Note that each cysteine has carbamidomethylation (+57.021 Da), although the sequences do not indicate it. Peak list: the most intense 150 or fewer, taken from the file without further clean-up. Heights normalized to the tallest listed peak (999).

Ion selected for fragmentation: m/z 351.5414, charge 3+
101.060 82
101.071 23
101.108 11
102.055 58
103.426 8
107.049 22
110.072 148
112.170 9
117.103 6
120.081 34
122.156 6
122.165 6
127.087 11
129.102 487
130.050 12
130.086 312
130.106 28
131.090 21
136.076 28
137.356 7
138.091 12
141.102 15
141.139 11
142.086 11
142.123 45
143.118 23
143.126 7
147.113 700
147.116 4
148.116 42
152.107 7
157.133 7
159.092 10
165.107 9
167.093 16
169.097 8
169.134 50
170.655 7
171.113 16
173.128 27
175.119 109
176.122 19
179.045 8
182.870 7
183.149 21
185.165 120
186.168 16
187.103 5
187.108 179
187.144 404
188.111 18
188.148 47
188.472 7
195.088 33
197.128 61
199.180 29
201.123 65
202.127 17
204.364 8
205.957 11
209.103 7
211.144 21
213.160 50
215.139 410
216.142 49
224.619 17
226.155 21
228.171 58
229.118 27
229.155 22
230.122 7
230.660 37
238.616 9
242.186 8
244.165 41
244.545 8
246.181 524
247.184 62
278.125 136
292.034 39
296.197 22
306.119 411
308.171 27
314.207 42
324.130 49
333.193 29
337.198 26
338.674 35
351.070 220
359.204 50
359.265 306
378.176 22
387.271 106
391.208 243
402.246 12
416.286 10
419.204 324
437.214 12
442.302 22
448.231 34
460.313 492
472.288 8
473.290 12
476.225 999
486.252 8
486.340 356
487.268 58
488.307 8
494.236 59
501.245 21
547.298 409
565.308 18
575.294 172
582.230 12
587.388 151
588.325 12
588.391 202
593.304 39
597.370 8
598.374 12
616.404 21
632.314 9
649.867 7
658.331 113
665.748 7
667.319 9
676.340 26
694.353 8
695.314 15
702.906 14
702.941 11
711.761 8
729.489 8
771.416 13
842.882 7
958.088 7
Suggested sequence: EGHLGVTLVK
ID confidence: firm, 99%
Molecular formula: C47H81N13O14; Monoisotopic mass: 1051.6026 Da; Mass error: -0.2 ppm; Share of listed intensity explained: 67%; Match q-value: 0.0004; Precursor neutral mass: 1051.602 Da; Order taken from the database: E1-H3
Explained peaks: 147.113 (y1), 246.181 (y2), 359.265 (y3), 460.313 (y4), 230.660 (y4 2+), 616.404 (y6), 729.489 (y7), 324.130 (b3), 437.214 (b4), 494.236 (b5), 593.304 (b6), 694.353 (b7), 129.102 (y1-H2O), 130.086 (y1-NH3), 228.171 (y2-H2O), 229.155 (y2-NH3), 442.302 (y4-H2O), 306.119 (b3-H2O), 419.204 (b4-H2O), 476.225 (b5-H2O), 238.616 (b5-H2O 2+), 575.294 (b6-H2O), 676.340 (b7-H2O), 338.674 (b7-H2O 2+), 102.055 (a1), 565.308 (a6), 143.118 (internal LG-CO), 167.093 (internal GH-CO), 171.113 (internal LG), 173.128 (internal VT-CO), 185.165 (internal LV-CO), 187.144 (internal TL-CO), 195.088 (internal GH), 197.128 (internal TL-H2O), 201.123 (internal VT), 213.160 (internal LV), 215.139 (internal TL), 296.197 (internal VTL-H2O), 308.171 (internal GHL), 314.207 (internal VTL), 101.108 (K immonium), 110.072 (H immonium), 130.106 (y1-H2O iso1), 131.090 (y1-NH3 iso1), 148.116 (y1 iso1), 186.168 (internal LV-CO iso1), 188.148 (internal TL-CO iso1), 202.127 (internal VT iso1), 216.142 (internal TL iso1), 247.184 (y2 iso1)

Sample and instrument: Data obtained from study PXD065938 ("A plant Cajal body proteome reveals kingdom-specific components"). The origin of the sample is Nicotiana benthamiana. Experimental condition: material: leaf; extract: streptavidin-enriched biotinylated proteins; treatment: biotin labelling; method: Q Exactive HF, top7; pooled peak list. Digestion protease: trypsin. Processing: isotope clusters collapsed and converted to charge 1; other peaks left as measured.